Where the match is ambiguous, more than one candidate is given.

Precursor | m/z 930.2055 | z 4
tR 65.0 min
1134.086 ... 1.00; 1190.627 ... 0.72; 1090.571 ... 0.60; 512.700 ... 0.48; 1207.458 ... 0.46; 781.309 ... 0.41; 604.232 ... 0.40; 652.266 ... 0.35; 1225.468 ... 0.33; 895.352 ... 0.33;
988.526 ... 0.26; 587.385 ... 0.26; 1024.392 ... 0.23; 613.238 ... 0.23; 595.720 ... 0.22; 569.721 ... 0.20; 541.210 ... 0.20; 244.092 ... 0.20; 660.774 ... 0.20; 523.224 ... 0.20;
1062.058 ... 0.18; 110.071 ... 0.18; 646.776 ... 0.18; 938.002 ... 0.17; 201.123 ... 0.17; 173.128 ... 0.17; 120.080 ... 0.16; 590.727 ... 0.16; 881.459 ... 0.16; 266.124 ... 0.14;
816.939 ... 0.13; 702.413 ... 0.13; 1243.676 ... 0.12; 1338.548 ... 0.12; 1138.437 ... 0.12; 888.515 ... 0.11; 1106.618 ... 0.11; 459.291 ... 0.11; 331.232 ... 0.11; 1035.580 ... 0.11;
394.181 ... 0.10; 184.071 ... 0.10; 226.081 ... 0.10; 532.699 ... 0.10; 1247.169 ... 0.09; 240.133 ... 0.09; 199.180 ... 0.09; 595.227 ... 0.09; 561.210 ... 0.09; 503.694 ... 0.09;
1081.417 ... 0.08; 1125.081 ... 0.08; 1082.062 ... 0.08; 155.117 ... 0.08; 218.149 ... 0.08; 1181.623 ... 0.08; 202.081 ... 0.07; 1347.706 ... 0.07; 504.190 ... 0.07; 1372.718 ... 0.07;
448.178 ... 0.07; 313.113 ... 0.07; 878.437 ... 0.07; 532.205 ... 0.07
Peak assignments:
218.149: y2 +AK
331.232: y3 +I
459.291: y4 +Q
587.385: y5 +K
702.413: y6 +D
888.515: y8 +SV
1035.580: y9 +F
1106.618: y10 +A
1243.676: y11 +H
1372.718: y12 +E
816.939: y14^2 +FL
881.459: y15^2 +E
938.002: y16^2 +L
988.526: y17^2 +T
1062.058: y18^2 +F
1090.571: y19^2 +G
1134.086: y20^2 +S
1190.627: y21^2 +L
1247.169: y22^2 +I
1347.706: y25^2 +GGS
266.124: b2 +HQ
394.181: b3 +Q
523.224: b4 +E
652.266: b5 +E
781.309: b6 +E
895.352: b7 +N
448.178: b7^2
1024.392: b8 +E
512.700: b8^2
1081.417: b9 +G
541.210: b9^2
1138.437: b10 +G
569.721: b10^2
1225.468: b11 +S
613.238: b11^2
1338.548: b12 +I
201.123: y2-NH3
1082.062: y19-NH3^2
1125.081: y20-H2O^2
1181.623: y21-H2O^2
503.694: b8-H2O^2
504.190: b8-NH3^2
532.205: b9-H2O^2
532.699: b9-NH3^2
561.210: b10-NH3^2
1207.458: b11-H2O
604.232: b11-H2O^2
660.774: b12-H2O^2
184.071: int GGS-H2O
202.081: int GGS
226.081: int EN-H2O
244.092: int EN
110.071: Imm-H
120.080: Imm-F
First choice: HQQEEENEGGSILSGFTLEFLEHAFSVDKQIAK
How sure: confident, 99%
Other possibilities: none
Chemical formula: C164H249N43O56 | Calculated monoisotopic mass: 3716.7958 Da | Precursor error: -0.8 ppm | Matched intensity: 90% | Bonds covered: 28 of 32 | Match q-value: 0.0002 | From protein: Glycinin G1 (GY1, P04776) | Residues: 209-241 | Protein's organism: Glycine max | Measured neutral mass: 3716.793 Da | Order taken from the database: H1-Q2, F20-L21, S26-V27, A32-K33

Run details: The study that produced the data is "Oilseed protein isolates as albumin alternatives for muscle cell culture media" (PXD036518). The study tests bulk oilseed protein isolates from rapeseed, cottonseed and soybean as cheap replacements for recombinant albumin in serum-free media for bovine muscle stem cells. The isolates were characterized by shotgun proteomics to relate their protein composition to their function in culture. Conditions of this sample: organism: Glycine max; material: soybean protein isolate; extract: alkaline extraction, acid precipitation, soluble at pH 7.2, ultrafiltration 3 kDa. The protease used was trypsin. The measurements used Orbitrap Exploris 480 as the mass spectrometer and HCD for fragmentation.